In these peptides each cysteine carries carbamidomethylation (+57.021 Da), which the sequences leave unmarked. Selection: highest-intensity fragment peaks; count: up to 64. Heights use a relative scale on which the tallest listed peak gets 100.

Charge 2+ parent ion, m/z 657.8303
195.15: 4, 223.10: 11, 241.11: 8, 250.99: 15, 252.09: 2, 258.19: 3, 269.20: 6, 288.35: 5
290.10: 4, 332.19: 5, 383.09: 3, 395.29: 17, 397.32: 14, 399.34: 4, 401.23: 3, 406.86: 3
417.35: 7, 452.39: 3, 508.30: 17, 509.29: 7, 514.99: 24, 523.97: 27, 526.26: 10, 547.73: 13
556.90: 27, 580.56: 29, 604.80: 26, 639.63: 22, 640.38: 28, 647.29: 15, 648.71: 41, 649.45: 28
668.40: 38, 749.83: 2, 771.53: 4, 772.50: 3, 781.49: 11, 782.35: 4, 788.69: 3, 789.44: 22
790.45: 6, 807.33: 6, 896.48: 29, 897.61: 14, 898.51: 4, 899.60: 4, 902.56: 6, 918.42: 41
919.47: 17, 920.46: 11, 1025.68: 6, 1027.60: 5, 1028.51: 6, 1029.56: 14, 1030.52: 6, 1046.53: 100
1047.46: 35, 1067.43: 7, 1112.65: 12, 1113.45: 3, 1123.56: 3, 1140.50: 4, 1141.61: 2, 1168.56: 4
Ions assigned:
ion	m/z
y2	288.35
y3	417.35
y6	789.44
y6 2+	395.29
y7	918.42
y8	1046.53
y8 2+	523.97
y9 2+	580.56
b2	269.20
b3	397.32
b4	526.26
b8	1027.60
b9	1140.50
y3-H2O	399.34
y6-H2O	771.53
y8-H2O	1028.51
y8-NH3	1029.56
y8-H2O 2+	514.99
b4-H2O	508.30
b9-NH3	1123.56
a2	241.11
a9	1112.65
prec-H2O 2+	648.71
y6 13C	790.45
y7 13C	919.47
y8-NH3 13C	1030.52
y8 13C	1047.46
Best candidate: [Acetyl]-LLQEENEELR
Assignment confidence: 0.70
Alternative assignments: -

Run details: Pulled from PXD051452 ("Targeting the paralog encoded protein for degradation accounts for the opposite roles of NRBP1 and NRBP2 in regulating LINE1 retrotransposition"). Species: Homo sapiens. Conditions of this sample: strain: MCF-7; material: cells; extract: immunoprecipitate, in-gel trypsin digest. Cleavage enzyme: trypsin. Fragment tolerance: 0.5 m/z.